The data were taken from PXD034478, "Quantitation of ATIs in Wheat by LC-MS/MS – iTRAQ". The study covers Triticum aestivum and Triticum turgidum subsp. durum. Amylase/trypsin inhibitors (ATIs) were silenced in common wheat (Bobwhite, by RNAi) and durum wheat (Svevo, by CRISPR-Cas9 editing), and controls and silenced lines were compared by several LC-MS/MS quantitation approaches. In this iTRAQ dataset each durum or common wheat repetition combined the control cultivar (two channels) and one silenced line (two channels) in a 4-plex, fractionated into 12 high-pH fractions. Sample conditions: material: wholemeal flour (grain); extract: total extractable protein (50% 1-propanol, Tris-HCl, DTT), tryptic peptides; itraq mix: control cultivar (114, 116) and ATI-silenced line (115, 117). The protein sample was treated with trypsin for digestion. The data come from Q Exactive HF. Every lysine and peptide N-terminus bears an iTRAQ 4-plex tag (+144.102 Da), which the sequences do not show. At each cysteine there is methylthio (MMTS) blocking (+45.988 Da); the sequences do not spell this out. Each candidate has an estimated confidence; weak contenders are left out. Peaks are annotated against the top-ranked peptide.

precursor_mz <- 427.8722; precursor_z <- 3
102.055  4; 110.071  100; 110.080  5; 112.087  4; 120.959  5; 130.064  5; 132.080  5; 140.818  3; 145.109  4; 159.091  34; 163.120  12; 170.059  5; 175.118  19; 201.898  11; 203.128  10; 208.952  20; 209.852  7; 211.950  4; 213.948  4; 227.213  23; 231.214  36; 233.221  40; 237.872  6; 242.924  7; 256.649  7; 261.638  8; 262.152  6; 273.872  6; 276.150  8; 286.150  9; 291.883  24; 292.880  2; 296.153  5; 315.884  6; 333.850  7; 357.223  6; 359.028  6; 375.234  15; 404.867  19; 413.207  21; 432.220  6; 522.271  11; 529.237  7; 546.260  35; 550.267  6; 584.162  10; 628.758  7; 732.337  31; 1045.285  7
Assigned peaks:
y_1 175.118
y_3 432.220
y_4 546.260
y_5 732.337
b_1 276.150
b_2 413.207
b_3 550.267
y_2-17 286.150
y_4-17 529.237
a_3 522.271
Imm-E 102.055
Imm-H 110.071
Imm-R-17 112.087
Imm-W 159.091
tag ion 145.109
Best match: MHHWNEQR [very high]
Chemical formula: C52[13C]3H80N19[15N]O14S; Calculated monoisotopic mass: 1280.5955 Da; Bond coverage: 6 of 7; Source protein: Cytochrome c oxidase subunit 5C (TRITD_5Av1G047320, A0A9R0WJL9); Protein positions: 36-43; Protein's organism: Triticum turgidum; Precursor neutral mass: 1280.595 Da; Order not fixed by the main ion series: E6-Q7